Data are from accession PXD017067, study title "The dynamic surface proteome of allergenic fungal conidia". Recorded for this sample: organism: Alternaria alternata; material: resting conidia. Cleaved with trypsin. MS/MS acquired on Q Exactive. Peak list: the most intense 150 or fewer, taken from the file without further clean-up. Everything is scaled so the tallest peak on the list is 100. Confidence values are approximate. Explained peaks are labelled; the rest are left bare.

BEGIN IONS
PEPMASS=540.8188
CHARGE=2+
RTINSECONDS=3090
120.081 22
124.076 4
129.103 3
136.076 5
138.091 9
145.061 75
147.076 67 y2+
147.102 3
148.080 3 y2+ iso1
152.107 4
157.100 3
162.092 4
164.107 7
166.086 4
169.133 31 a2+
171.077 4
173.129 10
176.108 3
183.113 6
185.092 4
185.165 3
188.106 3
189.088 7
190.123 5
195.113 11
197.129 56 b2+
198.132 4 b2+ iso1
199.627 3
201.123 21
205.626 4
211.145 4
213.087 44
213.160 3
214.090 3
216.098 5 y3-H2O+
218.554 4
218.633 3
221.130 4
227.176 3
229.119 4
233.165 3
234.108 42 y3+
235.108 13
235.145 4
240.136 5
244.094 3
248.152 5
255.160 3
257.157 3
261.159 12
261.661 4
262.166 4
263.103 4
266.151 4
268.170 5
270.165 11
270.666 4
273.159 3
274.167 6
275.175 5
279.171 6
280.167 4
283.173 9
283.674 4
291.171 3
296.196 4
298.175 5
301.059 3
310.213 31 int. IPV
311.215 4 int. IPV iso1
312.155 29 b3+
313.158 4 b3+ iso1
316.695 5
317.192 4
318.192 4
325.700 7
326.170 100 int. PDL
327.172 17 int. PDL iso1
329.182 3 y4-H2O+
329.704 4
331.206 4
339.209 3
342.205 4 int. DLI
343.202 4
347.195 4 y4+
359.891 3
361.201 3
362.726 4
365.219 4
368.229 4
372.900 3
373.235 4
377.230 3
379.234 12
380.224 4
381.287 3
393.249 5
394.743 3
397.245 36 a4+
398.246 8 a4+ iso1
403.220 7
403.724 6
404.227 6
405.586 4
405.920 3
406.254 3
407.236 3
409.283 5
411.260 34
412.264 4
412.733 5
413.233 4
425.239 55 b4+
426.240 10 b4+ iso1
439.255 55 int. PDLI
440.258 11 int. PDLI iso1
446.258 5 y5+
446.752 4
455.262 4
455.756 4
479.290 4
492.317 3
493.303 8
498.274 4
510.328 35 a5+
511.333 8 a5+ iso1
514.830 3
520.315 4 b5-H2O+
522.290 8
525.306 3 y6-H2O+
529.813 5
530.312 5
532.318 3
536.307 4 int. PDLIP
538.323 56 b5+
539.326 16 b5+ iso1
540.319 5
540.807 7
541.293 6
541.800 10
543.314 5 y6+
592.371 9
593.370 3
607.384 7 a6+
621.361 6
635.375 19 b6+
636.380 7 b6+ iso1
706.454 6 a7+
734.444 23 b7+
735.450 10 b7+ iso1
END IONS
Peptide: VPDLIPVISGA [99%]
Modified residues: none
Calculated mass: 1079.6227 Da
Mass error: +0.4 ppm
Bonds covered: 8 of 10
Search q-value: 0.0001
Termini: one end was not made by the enzyme
Residues whose order the peaks leave open: V1-P2, G10-A11